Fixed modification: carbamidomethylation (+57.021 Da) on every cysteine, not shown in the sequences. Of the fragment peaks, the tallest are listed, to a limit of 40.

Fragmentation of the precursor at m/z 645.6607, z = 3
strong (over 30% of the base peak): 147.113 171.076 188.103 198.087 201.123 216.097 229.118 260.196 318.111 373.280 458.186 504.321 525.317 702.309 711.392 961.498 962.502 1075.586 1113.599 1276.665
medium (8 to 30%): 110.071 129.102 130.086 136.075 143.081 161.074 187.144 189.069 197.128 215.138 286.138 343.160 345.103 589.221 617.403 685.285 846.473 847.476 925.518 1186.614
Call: VEGMEIYSTTLWHLQK
Assignment confidence: 99%
Competing matches: none
Modifications: none
Theoretical neutral mass: 1933.9608 Da
Precursor mass error: -0.3 ppm
Matched intensity: 34%
Bonds covered: 8 of 15
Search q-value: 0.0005
Residues whose order the peaks leave open: V1-E2, M4-I6, S8-T9, T10-L11, H13-Q15
Peak identities:
110.071: imm H
129.102: y(1)-H2O
130.086: y(1)-NH3
136.075: imm Y
147.113: y(1)
201.123: a(2)
229.118: b(2)
286.138: b(3)
318.111: internal EGM
525.317: y(4)
711.392: y(5)
925.518: y(7)
1113.599: y(9)
1276.665: y(10)

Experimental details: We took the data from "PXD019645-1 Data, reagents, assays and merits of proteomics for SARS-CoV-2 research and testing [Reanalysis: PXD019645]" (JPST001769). Proteins were digested with trypsin. Acquired on Orbitrap Fusion Lumos.